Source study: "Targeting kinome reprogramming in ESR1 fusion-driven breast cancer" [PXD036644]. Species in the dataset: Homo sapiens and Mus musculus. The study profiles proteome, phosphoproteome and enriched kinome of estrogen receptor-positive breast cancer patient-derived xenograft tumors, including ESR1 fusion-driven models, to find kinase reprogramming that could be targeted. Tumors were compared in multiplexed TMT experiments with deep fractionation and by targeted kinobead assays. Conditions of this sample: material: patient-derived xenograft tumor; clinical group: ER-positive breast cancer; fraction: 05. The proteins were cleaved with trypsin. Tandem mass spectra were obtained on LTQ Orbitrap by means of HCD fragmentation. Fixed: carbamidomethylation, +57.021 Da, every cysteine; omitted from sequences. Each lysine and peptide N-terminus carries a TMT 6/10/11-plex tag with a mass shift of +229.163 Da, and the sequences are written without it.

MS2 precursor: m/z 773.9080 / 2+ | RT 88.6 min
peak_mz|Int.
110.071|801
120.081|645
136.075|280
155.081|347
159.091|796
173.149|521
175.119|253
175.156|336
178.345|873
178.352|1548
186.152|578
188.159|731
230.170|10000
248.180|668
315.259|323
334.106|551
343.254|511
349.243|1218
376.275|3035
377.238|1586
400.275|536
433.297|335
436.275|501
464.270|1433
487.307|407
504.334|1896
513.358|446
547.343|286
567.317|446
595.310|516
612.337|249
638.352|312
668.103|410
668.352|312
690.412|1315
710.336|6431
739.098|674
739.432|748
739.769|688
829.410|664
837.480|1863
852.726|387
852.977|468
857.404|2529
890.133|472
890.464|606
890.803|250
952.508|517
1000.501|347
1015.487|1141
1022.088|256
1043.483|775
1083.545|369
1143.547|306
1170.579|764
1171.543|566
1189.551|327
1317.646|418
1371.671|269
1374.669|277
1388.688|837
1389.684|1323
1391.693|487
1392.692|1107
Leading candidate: FSMDFWQK [99%]
PTMs: only the fixed ones
Elemental formula: C68[13C]8H109N13[15N]2O17S
Monoisotopic mass: 1545.8056 Da
Error: -2.7 ppm
Intensity explained: 66%
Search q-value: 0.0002
Neutral mass: 1545.801 Da
What each peak is: F immonium 120.081, W immonium 159.091, intact tag 230.170, int(SMD) 334.106, a1 349.243, y1 376.275, b1 377.238, a2 436.275, b2 464.270, y2-NH3 487.307, y2 504.334, a3 567.317, b3 595.310, y3 690.412, b4 710.336, a5 829.410, y4 837.480, b5 857.404, y5 952.508, a6 1015.487, b6 1043.483, y6 1083.545, a7 1143.547, y7 1170.579, b7 1171.543